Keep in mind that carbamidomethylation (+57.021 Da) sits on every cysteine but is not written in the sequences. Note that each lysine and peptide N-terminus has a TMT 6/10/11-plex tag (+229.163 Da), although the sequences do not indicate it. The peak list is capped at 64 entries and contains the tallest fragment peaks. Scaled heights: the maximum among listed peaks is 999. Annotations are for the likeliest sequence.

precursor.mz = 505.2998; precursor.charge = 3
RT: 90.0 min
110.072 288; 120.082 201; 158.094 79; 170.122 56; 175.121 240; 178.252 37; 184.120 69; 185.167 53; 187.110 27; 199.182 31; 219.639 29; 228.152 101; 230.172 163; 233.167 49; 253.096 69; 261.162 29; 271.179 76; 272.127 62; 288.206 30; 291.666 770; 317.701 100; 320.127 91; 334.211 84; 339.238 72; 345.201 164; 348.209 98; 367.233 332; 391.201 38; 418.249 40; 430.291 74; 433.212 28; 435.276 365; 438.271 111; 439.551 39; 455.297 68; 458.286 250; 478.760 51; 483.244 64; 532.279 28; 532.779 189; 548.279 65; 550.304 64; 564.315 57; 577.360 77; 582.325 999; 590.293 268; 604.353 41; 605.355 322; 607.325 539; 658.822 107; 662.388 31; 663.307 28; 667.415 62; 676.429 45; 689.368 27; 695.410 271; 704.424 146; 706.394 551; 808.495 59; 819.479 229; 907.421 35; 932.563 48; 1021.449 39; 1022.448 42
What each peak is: no assignments
Candidates: unidentified

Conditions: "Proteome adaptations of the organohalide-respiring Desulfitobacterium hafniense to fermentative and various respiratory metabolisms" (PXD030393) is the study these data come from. The sample originates from Desulfitobacterium hafniense DCB-2. Digest: trypsin. Fragmentation by HCD; spectra measured on Orbitrap Fusion Lumos.